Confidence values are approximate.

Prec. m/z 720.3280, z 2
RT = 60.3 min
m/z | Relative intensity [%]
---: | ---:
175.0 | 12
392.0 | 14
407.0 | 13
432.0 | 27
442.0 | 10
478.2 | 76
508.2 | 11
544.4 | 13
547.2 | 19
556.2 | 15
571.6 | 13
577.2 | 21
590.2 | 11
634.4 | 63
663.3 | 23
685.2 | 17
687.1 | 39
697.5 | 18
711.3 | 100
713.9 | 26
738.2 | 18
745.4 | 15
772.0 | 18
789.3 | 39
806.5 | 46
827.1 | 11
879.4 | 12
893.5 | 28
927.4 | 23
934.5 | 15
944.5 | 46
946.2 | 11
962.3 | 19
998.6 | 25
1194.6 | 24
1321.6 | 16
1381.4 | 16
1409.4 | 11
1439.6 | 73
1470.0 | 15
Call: NMGEDSATGVAMTR 0.99
Mods: none | Precursor mass error: +16.2 ppm | Intensity explained: 56% | Cleavages seen: 9 of 13 | From protein: Pyruvate, phosphate dikinase (ppdK, A0A975BT53) | Protein positions: 256-269 | Measured neutral mass: 1438.641 Da | Termini: one end was not made by the enzyme
Annotation:
- 711.3: precursor-H2O++
- 478.2: y4+
- 634.4: y6+ or b6+
- 944.5: b10-H2O+
- 806.5: y8+
- 789.3: b8-NH3+ or y8-NH3+
- 893.5: y9+
- 432.0: b4+
- 1194.6: y12+
- 663.3: y13++
- 577.2: y5+
- 547.2: b5+
- 962.3: b10+
- 934.5: a10+
- 407.0: y3+
- 175.0: y1+

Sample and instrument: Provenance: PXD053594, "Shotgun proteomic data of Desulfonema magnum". The sample comes from Desulfonema magnum str. Montpellier. The protease here was trypsin. Data acquired on Bruker Daltonics amaZon series. Fragment m/z values are accurate only to about 0.5.